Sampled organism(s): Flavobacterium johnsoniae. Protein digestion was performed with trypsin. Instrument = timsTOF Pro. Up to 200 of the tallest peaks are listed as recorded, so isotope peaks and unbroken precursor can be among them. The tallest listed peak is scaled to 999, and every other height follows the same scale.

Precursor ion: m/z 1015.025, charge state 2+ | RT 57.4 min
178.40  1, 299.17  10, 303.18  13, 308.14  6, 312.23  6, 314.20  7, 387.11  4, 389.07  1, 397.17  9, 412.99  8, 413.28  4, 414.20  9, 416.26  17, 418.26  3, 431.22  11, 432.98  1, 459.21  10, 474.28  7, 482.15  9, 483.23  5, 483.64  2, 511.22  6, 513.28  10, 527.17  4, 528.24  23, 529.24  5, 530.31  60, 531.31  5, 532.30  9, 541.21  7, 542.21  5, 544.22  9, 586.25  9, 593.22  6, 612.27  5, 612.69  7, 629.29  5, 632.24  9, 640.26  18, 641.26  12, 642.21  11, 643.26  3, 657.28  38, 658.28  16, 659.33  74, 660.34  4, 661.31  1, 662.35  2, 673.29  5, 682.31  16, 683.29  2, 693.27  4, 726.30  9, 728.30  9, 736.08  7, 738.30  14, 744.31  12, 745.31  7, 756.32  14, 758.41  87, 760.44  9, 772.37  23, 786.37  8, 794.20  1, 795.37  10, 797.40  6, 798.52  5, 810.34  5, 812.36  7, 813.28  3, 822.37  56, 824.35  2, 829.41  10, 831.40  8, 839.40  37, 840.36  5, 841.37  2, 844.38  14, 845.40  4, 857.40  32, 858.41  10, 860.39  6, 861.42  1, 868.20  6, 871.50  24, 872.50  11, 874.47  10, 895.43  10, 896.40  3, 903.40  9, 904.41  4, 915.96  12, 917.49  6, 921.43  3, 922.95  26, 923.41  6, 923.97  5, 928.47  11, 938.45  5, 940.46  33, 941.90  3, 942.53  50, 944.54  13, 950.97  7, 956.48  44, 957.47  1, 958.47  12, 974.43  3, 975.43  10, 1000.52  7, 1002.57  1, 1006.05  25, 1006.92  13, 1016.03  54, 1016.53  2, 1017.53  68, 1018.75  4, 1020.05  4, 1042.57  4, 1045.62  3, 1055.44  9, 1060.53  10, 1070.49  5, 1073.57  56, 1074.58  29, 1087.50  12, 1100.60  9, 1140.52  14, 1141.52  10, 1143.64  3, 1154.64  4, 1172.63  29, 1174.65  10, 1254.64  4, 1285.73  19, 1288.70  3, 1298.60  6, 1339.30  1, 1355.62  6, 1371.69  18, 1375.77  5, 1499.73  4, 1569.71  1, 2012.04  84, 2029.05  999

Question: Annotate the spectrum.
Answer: y_2 303.18; y_3 416.26; y_4 530.31; y_5 659.33; y_6 758.41; y_7 871.50; y_8 942.53; y_9 1073.57; y_10 1172.63; y_11 1285.73; y_16 2+ 922.95; y_17 2+ 958.47; b_3 299.17; b_4 414.20; b_5 528.24; b_6 657.28; b_7 744.31; b_8 857.40; b_9 956.48; b_10 1087.50; b_14 1499.73; y_4-NH3 513.28; y_10-H2O 1154.64; b_4-NH3 397.17; b_5-NH3 511.22; b_6-NH3 640.26; b_7-H2O 726.30; b_8-H2O 839.40; b_8-NH3 840.36; b_9-H2O 938.45; b_10-NH3 1070.49; b_11-H2O 1140.52; a_9 928.47; b_5 13C 529.24; b_6-NH3 13C 641.26; b_6 13C 658.28; b_7 13C 745.31; b_8-NH3 13C 841.37; b_8 13C 858.41; y_7 13C 872.50; y_9 13C 1074.58; b_11-H2O 13C 1141.52

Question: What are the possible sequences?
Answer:
  IANDNESLVMALVENIQR [very strong]

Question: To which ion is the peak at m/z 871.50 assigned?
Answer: m/z 871.50, ion y_7, the last 7 residues (LVENIQR), charge 1+.

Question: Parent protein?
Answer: Chromosome partitioning protein, ParB family (SAMN05444388_103186, A0A1M7DPR8), residues 116 to 133; number of other genes with the same peptide: 1.

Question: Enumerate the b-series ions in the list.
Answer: b3, b4, b5, b6, b7, b8, b9, b10 and b14.